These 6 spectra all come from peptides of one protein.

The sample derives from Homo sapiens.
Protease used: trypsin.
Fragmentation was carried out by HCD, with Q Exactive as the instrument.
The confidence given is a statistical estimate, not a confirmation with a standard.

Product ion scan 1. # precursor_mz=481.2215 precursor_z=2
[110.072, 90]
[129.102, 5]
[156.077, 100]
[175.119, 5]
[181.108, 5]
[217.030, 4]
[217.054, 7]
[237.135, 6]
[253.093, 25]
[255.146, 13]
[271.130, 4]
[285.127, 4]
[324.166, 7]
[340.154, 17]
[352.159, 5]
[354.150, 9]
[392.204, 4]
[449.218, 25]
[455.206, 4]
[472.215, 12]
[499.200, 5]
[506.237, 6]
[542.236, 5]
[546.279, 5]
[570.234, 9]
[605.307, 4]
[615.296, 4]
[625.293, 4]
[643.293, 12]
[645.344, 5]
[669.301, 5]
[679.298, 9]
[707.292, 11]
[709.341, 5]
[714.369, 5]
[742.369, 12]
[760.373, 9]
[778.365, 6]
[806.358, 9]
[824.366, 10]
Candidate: HDVM(ox)AHVH, 99%
Identified fragments:
m/z 110.072: H immonium
m/z 156.077: y1
m/z 237.135: y2-H2O
m/z 253.093: b2
m/z 255.146: y2
m/z 324.166: a3
m/z 352.159: b3
m/z 354.150: b6^2
m/z 392.204: y3
m/z 449.218: precursor-CH4SO^2
m/z 455.206: int(VM(ox)AH)
m/z 472.215: precursor-H2O^2
m/z 499.200: b4
m/z 506.237: b5-CH4SO
m/z 542.236: a5
m/z 546.279: y5-CH4SO
m/z 570.234: b5
m/z 643.293: b6-CH4SO
m/z 645.344: y6-CH4SO
m/z 679.298: a6
m/z 707.292: b6
m/z 709.341: y6
m/z 760.373: y7-CH4SO
m/z 778.365: a7
m/z 806.358: b7
m/z 824.366: y7

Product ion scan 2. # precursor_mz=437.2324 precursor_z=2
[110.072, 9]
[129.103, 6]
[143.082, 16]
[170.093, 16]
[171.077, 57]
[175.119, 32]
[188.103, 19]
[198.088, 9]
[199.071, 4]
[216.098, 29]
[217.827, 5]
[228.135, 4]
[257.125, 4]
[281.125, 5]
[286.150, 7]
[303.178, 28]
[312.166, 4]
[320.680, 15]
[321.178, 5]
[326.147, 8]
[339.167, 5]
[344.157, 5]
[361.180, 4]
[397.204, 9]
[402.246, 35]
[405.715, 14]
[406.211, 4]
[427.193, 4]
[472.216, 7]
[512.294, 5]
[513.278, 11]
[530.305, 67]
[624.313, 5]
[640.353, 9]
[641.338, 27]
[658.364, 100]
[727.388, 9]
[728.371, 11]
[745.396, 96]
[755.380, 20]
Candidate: (cam)-ASQQVQR, 85%
Identified fragments:
m/z 175.119: y1
m/z 188.103: a2
m/z 198.088: b2-H2O
m/z 216.098: b2
m/z 228.135: int(QV)
m/z 257.125: int(QQ)
m/z 286.150: y2-NH3
m/z 303.178: y2
m/z 326.147: b3-H2O
m/z 344.157: b3
m/z 402.246: y3
m/z 472.216: b4
m/z 512.294: y4-H2O
m/z 513.278: y4-NH3
m/z 530.305: y4
m/z 641.338: y5-NH3
m/z 658.364: y5
m/z 727.388: y6-H2O
m/z 728.371: y6-NH3
m/z 745.396: y6

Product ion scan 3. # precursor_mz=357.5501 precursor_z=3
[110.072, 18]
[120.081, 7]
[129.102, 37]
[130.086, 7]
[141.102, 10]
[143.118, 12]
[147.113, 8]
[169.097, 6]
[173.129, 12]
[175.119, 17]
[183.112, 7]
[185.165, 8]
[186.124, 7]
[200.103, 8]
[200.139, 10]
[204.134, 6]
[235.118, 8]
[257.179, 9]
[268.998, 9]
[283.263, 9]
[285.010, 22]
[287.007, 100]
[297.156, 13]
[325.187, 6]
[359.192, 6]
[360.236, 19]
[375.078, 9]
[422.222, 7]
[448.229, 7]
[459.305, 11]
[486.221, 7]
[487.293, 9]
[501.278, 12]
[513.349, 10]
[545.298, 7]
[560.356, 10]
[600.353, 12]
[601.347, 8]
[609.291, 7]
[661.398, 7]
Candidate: PAQLTTVGKR, 99%
Identified fragments:
m/z 141.102: a2
m/z 169.097: b2
m/z 175.119: y1
m/z 297.156: b3
m/z 359.192: int(TTVG)
m/z 360.236: y3
m/z 459.305: y4
m/z 487.293: y9^2
m/z 560.356: y5
m/z 661.398: y6

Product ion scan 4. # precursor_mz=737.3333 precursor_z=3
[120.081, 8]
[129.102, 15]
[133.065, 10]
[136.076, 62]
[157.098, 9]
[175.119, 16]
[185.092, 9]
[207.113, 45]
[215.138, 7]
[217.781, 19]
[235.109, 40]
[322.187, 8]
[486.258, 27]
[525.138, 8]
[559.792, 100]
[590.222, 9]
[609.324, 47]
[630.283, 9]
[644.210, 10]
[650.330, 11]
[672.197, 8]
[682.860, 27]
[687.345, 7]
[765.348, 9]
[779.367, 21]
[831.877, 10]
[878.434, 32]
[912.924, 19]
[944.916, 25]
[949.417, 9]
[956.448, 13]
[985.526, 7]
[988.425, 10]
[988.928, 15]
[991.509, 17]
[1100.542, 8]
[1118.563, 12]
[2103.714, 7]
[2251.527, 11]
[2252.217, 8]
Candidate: YASPEM(ox)C(triox)FVFSDRYKFR, 90%
Identified fragments:
m/z 120.081: F immonium
m/z 136.076: Y immonium
m/z 157.098: int(SP-CO)
m/z 175.119: y1
m/z 185.092: int(SP)
m/z 207.113: a2
m/z 235.109: b2
m/z 322.187: y2
m/z 486.258: y7^2
m/z 559.792: y8^2
m/z 609.324: y9^2
m/z 630.283: y14^3
m/z 672.197: int(PEM(ox)C(triox)F)
m/z 682.860: y10^2
m/z 831.877: y12^2
m/z 944.916: b15^2
m/z 988.425: y15^2
m/z 988.928: y15^2+i
m/z 1118.563: y8

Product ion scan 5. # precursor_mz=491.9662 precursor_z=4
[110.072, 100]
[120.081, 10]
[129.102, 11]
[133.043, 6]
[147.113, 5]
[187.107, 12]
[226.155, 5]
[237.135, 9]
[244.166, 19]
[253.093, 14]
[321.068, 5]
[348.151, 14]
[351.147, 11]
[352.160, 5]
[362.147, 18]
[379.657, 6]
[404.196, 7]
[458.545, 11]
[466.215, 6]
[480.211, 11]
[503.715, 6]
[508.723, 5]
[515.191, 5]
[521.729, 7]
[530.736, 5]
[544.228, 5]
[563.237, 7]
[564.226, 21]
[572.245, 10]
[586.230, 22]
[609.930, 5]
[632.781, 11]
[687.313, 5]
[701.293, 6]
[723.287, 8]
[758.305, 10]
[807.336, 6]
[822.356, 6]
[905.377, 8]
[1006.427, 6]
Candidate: HDVM(diox)AHVHTFGHC(cam)C(cam)PK, 90%
Identified fragments:
m/z 110.072: H immonium
m/z 120.081: F immonium
m/z 129.102: y1-H2O
m/z 133.043: C(cam) immonium
m/z 147.113: y1
m/z 226.155: y2-H2O
m/z 237.135: int(HV)
m/z 244.166: y2
m/z 253.093: b2
m/z 321.068: int(C(cam)C(cam))
m/z 351.147: y5^2
m/z 352.160: b3
m/z 362.147: b6^2
m/z 379.657: y6^2
m/z 404.196: y3
m/z 480.211: b8^2
m/z 503.715: y8^2
m/z 515.191: b4
m/z 521.729: b9-H2O^2
m/z 530.736: b9^2
m/z 563.237: y9-H2O^2
m/z 564.226: y4
m/z 572.245: y9^2
m/z 586.230: b5
m/z 609.930: y15^3
m/z 632.781: b11^2
m/z 723.287: b6
m/z 758.305: y6
m/z 807.336: y13^2
m/z 822.356: b7
m/z 905.377: y7
m/z 1006.427: y8

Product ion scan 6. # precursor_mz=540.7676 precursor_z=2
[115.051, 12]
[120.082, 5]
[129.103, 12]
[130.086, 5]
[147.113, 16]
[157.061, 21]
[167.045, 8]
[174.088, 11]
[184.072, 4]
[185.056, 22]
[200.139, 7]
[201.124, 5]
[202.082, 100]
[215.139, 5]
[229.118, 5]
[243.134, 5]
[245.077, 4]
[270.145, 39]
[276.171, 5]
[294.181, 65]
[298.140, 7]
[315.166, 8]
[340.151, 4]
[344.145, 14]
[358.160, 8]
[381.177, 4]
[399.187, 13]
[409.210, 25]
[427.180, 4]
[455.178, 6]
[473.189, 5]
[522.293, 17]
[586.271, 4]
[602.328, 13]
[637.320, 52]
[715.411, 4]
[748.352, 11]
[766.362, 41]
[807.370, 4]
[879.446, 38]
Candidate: SNLEN(deam)IDFK, 99%
Identified fragments:
m/z 120.082: F immonium
m/z 129.103: y1-H2O
m/z 130.086: y1-NH3
m/z 147.113: y1
m/z 174.088: a2
m/z 184.072: b2-H2O
m/z 185.056: b2-NH3
m/z 201.124: int(N(deam)I-CO)
m/z 202.082: b2
m/z 215.139: int(LE-CO)
m/z 229.118: int(N(deam)I)
m/z 243.134: int(LE)
m/z 245.077: int(EN(deam))
m/z 276.171: y2-H2O
m/z 294.181: y2
m/z 298.140: b3-NH3
m/z 315.166: b3
m/z 340.151: int(LEN(deam)-H2O)
m/z 344.145: int(N(deam)ID)
m/z 358.160: int(LEN(deam))
m/z 409.210: y3
m/z 427.180: b4-NH3
m/z 473.189: int(EN(deam)ID)
m/z 522.293: y4
m/z 637.320: y5
m/z 748.352: y6-H2O
m/z 766.362: y6
m/z 879.446: y7

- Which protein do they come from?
  Adenylosuccinate lyase (ADSL, P30566).

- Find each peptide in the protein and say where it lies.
  YASPEMCFVFSDRYKFR (21-37), SNLENIDFK (67-75), HDVMAHVH (86-93), HDVMAHVHTFGHCCPK (86-101), PAQLTTVGKR (162-171), ASQQVQR (453-459).

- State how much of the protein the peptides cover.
  59 of 484 residues (12%).